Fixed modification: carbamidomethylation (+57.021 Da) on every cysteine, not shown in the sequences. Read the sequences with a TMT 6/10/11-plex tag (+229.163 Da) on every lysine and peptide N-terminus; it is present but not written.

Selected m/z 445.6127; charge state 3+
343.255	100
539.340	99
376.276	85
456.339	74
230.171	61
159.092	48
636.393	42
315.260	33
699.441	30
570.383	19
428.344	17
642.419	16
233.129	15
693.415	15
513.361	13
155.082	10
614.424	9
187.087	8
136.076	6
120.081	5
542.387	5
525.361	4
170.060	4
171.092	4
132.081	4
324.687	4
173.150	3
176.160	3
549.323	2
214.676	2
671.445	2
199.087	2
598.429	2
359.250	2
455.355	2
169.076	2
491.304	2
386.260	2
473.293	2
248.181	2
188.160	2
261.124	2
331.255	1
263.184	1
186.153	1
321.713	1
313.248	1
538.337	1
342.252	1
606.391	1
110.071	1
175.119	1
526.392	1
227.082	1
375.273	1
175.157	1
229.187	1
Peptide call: LIWGPYK
ID confidence: almost certain
Molecular formula: C61[13C]8H105N11[15N]2O13
Mass error: -0.1 ppm
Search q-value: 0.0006
Species: Homo sapiens
Precursor neutral mass: 1333.816 Da
Order not shown by the fragments: none
Peak labels: 376.276 -> y1 +K; 539.340 -> y2 +Y; 636.393 -> y3 +P; 693.415 -> y4 +G; 343.255 -> b1 +L; 456.339 -> b2 +I; 642.419 -> b3 +W; 699.441 -> b4 +G; 359.250 -> y1-NH3; 315.260 -> a1; 428.344 -> a2; 614.424 -> a3; 671.445 -> a4; 155.082 -> GP internal; 233.129 -> PY-CO internal; 261.124 -> PY internal; 136.076 -> immonium Y; 159.092 -> immonium W; 230.171 -> tag ion

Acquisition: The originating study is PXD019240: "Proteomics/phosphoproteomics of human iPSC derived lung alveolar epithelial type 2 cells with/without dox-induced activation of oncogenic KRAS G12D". The sample analysed here came from Homo sapiens. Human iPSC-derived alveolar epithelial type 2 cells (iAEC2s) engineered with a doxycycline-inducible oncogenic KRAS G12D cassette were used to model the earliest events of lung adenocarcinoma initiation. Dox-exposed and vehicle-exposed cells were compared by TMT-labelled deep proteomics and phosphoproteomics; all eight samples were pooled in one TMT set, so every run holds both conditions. The peptides result from digestion with trypsin. Which instrument? Q Exactive HF-X. Charge deconvolution was applied to those fragments whose charge was readable.